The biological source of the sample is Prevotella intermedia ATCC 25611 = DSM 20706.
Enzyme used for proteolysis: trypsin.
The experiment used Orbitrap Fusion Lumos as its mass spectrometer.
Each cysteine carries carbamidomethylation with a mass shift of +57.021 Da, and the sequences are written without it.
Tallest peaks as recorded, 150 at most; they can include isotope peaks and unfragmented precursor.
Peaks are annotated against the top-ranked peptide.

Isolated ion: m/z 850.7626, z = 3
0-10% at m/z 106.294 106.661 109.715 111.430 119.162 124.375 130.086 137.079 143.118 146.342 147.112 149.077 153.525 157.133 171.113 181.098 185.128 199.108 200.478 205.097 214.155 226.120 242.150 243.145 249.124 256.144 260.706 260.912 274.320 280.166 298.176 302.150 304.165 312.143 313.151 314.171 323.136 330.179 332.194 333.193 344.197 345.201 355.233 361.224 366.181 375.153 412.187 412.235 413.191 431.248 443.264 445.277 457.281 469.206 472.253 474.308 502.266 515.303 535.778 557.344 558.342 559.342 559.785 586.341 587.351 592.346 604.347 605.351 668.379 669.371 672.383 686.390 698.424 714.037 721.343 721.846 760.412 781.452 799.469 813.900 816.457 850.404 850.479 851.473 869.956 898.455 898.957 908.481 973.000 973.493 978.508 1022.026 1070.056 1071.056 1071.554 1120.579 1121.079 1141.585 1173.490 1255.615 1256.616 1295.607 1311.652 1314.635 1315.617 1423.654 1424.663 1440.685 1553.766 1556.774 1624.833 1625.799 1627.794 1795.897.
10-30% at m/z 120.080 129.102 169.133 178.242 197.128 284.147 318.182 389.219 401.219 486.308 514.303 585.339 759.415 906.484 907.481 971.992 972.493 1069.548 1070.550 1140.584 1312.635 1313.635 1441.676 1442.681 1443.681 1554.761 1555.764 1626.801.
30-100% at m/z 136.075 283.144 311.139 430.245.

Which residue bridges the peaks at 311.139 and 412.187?
Taking the difference yields 101.048, in agreement with threonine (T), residue mass 101.048.

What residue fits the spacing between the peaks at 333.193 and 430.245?
Subtraction gives 97.052, which matches the residue mass of proline (P) (97.053).

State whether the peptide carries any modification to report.
Yes, it is modified: deamidation on N13.

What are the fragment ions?
y1+ 147.112 | y2+ 333.193 | y3+ 430.245 | y4+ 558.342 | y5+ 672.383 | y6+ 759.415 | y7+ 906.484 | y8+ 1069.548 | y9+ 1140.584 | y10+ 1255.615 | y11+ 1312.635 | y12+ 1441.676 | y12++ 721.343 | y13+ 1554.761 | y14+ 1625.799 | y16+ 1795.897 | y16++ 898.455 | y17++ 971.992 | y20++ 1120.579 | b2+ 311.139 | b3+ 412.187 | y1-H2O+ 129.102 | y1-NH3+ 130.086 | y3-H2O+ 412.235 | y11-NH3+ 1295.607 | y12-H2O+ 1423.654 | b9-H2O+ 978.508 | a2+ 283.144 | internal GL-CO 143.118 | internal LA-CO 157.133 | internal PV-CO 169.133 | internal GL 171.113 | internal TP-H2O 181.098 | internal LA 185.128 | internal PV 197.128 | internal TP 199.108 | internal FG 205.097 | internal GLA 242.150 | internal NK 243.145 | internal FT 249.124 | internal TPV-H2O 280.166 | internal TPV 298.176 | internal VFG 304.165 | internal AIE 314.171 | internal FGL 318.182 | internal SNK 330.179 | internal PVF 344.197 | internal GLAI 355.233 | internal FGLA 389.219 | internal PVFG 401.219 | internal AYFS 469.206 | internal PVFGL 514.303 | internal PVFGLA 585.339 | imm F 120.080 | imm Y 136.075 | imm Y isotope 137.079 | a2+ isotope 284.147 | b2+ isotope 312.143 | internal PVF isotope 345.201 | b3+ isotope 413.191 | y3+ isotope 431.248 | internal PVFGL isotope 515.303 | y4+ isotope 559.342 | internal PVFGLA isotope 586.341 | y12++ isotope 721.846 | y6+ isotope 760.412 | y16++ isotope 898.957 | y7+ isotope 907.481 | y7+ 2nd isotope 908.481 | y17++ isotope 972.493 | y17++ 2nd isotope 973.000 | y8+ isotope 1070.550 | y8+ 2nd isotope 1071.554 | y20++ isotope 1121.079 | y9+ isotope 1141.585 | y10+ isotope 1256.616 | y11+ isotope 1313.635 | y11+ 2nd isotope 1314.635 | y12-H2O+ isotope 1424.663 | y12+ isotope 1442.681 | y12+ 2nd isotope 1443.681 | y13+ isotope 1555.764 | y13+ 2nd isotope 1556.774 | y14+ isotope 1626.801 | y14+ 2nd isotope 1627.794

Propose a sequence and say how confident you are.
YFTPVFGLAIEGN(deam)AYFSNKPWK
Certainty: secure, 99%

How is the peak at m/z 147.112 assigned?
The ion y1+ accounts for m/z 147.112: the last residue (K), charge 1+.

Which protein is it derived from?
Major outer membrane protein OmpA (PI172_1321, A0AAD1F7C5), residues 87 to 108 (shared; other genes: 9).

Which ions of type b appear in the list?
b2 and b3.

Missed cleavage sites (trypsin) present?
None.